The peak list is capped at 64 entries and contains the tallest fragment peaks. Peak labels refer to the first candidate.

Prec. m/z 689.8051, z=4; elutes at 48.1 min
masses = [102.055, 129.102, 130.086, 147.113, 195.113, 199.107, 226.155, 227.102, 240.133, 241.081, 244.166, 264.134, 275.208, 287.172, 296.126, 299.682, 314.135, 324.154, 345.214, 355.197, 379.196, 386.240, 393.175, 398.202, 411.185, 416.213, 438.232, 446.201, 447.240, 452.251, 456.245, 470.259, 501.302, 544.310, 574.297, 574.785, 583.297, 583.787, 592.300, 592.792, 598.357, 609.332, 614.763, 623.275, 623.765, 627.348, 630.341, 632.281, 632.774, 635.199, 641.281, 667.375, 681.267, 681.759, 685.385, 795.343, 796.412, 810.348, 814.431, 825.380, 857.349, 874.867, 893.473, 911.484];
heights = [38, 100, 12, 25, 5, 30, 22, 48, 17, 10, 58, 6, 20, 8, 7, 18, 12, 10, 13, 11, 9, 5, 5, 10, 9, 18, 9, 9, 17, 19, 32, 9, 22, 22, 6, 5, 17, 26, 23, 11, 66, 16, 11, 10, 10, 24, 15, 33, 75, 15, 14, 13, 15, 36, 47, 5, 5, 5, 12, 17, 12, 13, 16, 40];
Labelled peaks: -
First choice: none found
Precursor neutral mass: 2755.191 Da

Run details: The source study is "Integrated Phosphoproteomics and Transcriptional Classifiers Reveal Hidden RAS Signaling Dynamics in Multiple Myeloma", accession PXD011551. The sample material stems from Homo sapiens. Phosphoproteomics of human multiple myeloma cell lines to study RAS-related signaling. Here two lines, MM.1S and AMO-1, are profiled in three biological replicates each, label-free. Sample conditions: health: multiple myeloma; strain: AMO-1; extract: phosphopeptide enrichment (Fe3+-IMAC). Digestion protease: trypsin. Instrument used: Q Exactive Plus. Fragmentation used: HCD.